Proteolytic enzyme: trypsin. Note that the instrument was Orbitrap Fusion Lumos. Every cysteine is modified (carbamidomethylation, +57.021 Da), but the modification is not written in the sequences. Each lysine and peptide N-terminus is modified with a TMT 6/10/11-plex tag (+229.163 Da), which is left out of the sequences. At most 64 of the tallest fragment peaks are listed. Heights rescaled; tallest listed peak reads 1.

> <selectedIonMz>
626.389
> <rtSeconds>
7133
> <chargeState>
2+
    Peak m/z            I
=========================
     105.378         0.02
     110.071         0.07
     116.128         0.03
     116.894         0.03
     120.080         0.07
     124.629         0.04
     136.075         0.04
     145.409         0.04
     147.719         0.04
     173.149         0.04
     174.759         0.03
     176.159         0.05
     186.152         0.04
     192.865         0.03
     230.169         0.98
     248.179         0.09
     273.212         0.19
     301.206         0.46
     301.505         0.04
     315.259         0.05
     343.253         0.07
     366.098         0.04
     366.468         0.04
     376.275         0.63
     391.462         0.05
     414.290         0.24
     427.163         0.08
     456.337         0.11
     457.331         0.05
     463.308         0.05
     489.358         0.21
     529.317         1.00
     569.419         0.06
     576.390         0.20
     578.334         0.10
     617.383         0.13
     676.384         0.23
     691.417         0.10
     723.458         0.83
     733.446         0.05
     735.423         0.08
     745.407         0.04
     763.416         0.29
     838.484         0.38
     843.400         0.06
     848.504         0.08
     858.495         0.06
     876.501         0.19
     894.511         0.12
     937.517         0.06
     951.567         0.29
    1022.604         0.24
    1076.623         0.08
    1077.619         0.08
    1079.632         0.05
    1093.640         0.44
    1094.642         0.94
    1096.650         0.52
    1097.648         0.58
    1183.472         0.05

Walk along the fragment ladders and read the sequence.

Precursor at m/z 626.389 and 2+, hence neutral mass 1250.763 Da.

y series | from C-terminus | start H2O + H+ (19.018):
y1 376.275: +357.257 = K(+229.16)
y2 489.358: +113.083 = L/I
y3 576.390: +87.032 = S
y4 691.417: +115.027 = D
y5 838.484: +147.067 = F
y6 951.567: +113.083 = L/I
Difference between MH+ and the last y ion: 300.20 = A with the terminal +229.16

The b series goes from the N-terminus, and its starting value is a proton (1.007):
b1 301.206: +300.199 = A with the terminal +229.16
b2 414.290: +113.084 = L/I
b4 676.384: +262.094 = a gap that could be D + F, or M + M
b5 763.416: +87.032 = S
b6 876.501: +113.085 = L/I
Last b ion to whole peptide (MH+, less water): 357.26 = K(+229.16)

Sequence matched: AIFDSLK (theoretical mass 1250.764 Da). Note that the steps do not separate L from I.

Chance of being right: 0.99
Fragment assignments: {"F immonium": 120.080, "tag ion": 230.169, "a1": 273.212, "b1": 301.206, "y1": 376.275, "b2": 414.290, "y2": 489.358, "y3": 576.390, "p-H2O++": 617.383, "b4": 676.384, "y4": 691.417, "a5": 735.423, "b5-H2O": 745.407, "b5": 763.416, "y5": 838.484, "a6": 848.504, "b6-H2O": 858.495, "b6": 876.501, "y6": 951.567}